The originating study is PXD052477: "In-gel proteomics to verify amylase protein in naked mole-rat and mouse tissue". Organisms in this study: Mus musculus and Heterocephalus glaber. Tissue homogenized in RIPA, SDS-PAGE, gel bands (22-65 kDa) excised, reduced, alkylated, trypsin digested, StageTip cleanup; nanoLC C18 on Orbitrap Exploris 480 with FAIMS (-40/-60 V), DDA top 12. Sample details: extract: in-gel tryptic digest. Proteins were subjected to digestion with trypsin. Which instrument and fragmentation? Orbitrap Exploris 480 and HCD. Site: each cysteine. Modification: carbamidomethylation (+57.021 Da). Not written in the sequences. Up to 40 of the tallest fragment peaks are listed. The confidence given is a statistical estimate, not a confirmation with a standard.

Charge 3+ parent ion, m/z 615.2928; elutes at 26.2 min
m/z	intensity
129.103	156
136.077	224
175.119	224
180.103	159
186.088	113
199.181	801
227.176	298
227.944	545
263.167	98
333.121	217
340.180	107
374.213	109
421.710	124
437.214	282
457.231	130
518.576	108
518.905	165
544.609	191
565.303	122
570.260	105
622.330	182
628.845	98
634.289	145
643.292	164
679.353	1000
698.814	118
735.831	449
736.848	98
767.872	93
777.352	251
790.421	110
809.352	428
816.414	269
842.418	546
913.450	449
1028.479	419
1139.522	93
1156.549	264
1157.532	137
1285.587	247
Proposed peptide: IIM[Oxidation]GQEQDAYGGKFDR
Assignment confidence: 0.99
Alternatives: none found
Formula: C79H122N22O27S | Calculated mass: 1842.8570 Da | Error: -0.3 ppm | Intensity explained: 77% | Cleavages seen: 12 of 15 | Protein's organism: Heterocephalus glaber | Measured neutral mass: 1842.857 Da
Peak labels: {"679.35": "y6", "199.18": "a2", "842.42": "y7", "913.45": "y8", "735.83": "y13 2+", "809.35": "y14 2+", "1028.48": "y9", "227.18": "b2", "437.21": "y3", "1156.55": "y10", "777.35": "y14-CH4SO 2+", "1285.59": "y11", "175.12": "y1", "136.08": "imm(Y)", "333.12": "int(M[Oxidation]GQ)", "622.33": "y5", "643.29": "y11 2+", "634.29": "y11-H2O 2+", "457.23": "y8 2+", "421.71": "y7 2+", "565.30": "y4", "698.81": "y12-NH3 2+", "186.09": "int(GQ)", "374.21": "b3", "340.18": "y6 2+", "570.26": "y10-NH3 2+", "1139.52": "y10-NH3"}